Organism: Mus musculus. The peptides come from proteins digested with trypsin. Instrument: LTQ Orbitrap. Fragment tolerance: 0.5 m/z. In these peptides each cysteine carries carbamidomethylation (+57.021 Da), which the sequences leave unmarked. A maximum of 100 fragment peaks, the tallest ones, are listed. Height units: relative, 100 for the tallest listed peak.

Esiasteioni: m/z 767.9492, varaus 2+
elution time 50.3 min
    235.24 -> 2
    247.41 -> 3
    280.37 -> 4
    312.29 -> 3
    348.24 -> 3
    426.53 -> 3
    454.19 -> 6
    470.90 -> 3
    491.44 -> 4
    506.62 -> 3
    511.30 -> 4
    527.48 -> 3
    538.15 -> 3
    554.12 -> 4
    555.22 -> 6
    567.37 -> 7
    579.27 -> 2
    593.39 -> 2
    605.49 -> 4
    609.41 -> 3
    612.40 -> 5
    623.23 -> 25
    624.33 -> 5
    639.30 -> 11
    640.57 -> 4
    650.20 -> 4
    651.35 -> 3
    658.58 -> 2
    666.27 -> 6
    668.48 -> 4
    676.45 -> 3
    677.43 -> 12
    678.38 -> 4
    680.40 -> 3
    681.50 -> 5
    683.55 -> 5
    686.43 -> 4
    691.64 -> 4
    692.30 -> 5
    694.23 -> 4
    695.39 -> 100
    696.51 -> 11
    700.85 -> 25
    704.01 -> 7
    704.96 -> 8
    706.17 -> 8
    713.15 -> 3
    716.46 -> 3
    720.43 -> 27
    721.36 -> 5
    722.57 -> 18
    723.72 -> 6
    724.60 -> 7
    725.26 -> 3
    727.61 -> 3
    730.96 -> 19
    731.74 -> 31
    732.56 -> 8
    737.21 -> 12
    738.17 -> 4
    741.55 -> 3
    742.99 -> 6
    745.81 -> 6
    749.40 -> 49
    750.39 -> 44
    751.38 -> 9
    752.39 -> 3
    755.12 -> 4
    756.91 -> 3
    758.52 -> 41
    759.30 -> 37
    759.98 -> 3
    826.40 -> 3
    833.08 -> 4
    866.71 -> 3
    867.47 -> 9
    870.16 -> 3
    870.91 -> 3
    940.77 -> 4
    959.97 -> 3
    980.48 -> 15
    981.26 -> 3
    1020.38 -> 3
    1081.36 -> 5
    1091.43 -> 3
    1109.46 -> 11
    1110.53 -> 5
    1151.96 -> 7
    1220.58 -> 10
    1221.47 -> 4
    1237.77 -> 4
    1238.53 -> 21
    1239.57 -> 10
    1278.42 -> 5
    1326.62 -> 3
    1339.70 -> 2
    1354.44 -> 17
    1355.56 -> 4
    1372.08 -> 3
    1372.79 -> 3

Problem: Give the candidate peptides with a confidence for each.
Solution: K[+6.0201]R[+6.0201]EELSNVLAAMR[+6.0201]
P(correct): 99%
Competing matches: none close

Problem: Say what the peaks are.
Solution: 454.19: y4, 567.37: y5, 666.27: y6, 867.47: y8, 980.48: y9, 1109.46: y10, 1238.53: y11, 700.85: y12^2+, 555.22: b4, 1091.43: y10-H2O, 1220.58: y11-H2O, 538.15: b4-NH3, 650.20: b5-H2O, 737.21: b6-H2O, 1326.62: a12, 758.52: prec-H2O^2+, 738.17: b6-H2O isotope, 1110.53: y10 isotope, 1239.57: y11 isotope

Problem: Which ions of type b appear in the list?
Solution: b4.

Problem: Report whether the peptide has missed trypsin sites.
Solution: None.